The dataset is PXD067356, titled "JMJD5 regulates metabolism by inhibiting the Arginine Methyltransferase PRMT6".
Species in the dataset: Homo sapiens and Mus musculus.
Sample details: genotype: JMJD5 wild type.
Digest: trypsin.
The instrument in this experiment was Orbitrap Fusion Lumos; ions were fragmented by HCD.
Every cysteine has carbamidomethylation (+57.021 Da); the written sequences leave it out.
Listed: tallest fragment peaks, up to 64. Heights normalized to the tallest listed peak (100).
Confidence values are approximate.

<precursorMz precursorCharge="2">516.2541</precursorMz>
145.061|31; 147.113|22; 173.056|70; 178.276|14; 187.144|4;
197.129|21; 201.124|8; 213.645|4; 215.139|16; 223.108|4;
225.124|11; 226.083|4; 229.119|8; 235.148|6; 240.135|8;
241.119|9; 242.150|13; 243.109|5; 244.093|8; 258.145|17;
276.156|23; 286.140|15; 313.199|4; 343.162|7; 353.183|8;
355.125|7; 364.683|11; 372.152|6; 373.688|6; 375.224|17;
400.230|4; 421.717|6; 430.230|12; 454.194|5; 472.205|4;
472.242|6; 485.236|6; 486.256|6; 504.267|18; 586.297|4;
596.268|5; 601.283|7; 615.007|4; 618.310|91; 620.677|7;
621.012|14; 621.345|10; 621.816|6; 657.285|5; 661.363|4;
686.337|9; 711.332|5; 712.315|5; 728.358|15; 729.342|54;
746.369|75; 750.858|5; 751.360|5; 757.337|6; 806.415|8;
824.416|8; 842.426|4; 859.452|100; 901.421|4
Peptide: [Carbamyl]-ELQNEVEK (90%)
Elemental formula: C42H70N12O18; Calculated mass: 1030.4931 Da; Precursor mass error: +0.5 ppm; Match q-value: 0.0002; Precursor neutral mass: 1030.494 Da; Order taken from the database: none
Marked peaks:
* 147.113 = y(1)
* 276.156 = y(2)
* 375.224 = y(3)
* 504.267 = y(4)
* 618.310 = y(5)
* 746.369 = y(6)
* 373.688 = y(6)++
* 859.452 = y(7)
* 430.230 = y(7)++
* 173.056 = b(1)
* 286.140 = b(2)
* 657.285 = b(5)
* 486.256 = y(4)-H2O
* 601.283 = y(5)-NH3
* 728.358 = y(6)-H2O
* 729.342 = y(6)-NH3
* 364.683 = y(6)-H2O++
* 842.426 = y(7)-NH3
* 421.717 = y(7)-NH3++
* 145.061 = a(1)
* 258.145 = a(2)
* 201.124 = EV-CO internal
* 226.083 = NE-H2O internal
* 229.119 = EV internal
* 242.150 = LQ internal
* 243.109 = QN internal
* 244.093 = NE internal
* 343.162 = NEV internal
* 372.152 = QNE internal
* 472.205 = NEVE internal
* 485.236 = LQNE internal